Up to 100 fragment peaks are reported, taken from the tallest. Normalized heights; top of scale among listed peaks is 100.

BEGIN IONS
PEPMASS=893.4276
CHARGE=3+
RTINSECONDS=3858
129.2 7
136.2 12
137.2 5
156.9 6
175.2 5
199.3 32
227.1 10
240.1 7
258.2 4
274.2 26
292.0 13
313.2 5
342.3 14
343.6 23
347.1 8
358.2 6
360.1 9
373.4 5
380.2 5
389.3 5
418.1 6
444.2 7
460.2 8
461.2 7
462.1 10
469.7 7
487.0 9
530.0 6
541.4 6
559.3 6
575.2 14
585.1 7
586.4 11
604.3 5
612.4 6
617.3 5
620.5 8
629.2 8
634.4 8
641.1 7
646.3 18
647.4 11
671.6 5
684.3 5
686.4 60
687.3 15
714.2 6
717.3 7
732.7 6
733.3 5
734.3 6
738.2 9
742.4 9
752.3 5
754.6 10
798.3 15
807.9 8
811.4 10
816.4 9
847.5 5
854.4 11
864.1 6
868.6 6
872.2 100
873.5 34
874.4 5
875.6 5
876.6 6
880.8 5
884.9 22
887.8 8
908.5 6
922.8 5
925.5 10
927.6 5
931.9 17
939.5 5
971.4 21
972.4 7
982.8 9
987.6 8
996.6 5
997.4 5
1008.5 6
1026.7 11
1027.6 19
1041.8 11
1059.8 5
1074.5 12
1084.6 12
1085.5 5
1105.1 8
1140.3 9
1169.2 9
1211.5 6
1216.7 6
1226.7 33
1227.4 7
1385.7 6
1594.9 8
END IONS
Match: LLDEDTEEEKTYQLVGEPEADVR
How sure: 99%
Modifications: none | Molecular formula: C114H180N28O46 | Calculated monoisotopic mass: 2677.2607 Da | Precursor error: +0.1 ppm | Bonds covered: 14 of 22 | Organism: Methylorubrum extorquens | Order not fixed by the main ion series: E4-D5, K10-Q13, G16-E17, P18-E19
What each peak is: 136.2 [imm Y], 175.2 [y1], 199.3 [a2], 227.1 [b2], 274.2 [y2], 342.3 [b3], 389.3 [y3], 460.2 [y4], 586.4 [b5], 686.4 [y6], 816.4 [b7], 854.4 [b14++ or y8-H2O], 872.2 [y8], 887.8 [parent-H2O+++], 931.9 [y16++], 971.4 [y9], 972.4 [y9 iso1], 996.6 [y17++], 1074.5 [b9], 1084.6 [y10], 1085.5 [y10 iso1], 1169.2 [y20++], 1226.7 [y21++]

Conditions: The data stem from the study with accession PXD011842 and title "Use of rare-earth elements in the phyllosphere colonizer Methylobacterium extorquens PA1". The analysed material came from Methylorubrum extorquens PA1. The protein sample was treated with trypsin for digestion. For these measurements the instrument was Orbitrap Fusion and fragmentation was done by HCD. Fragment masses are of low resolution, good to about 0.5 m/z.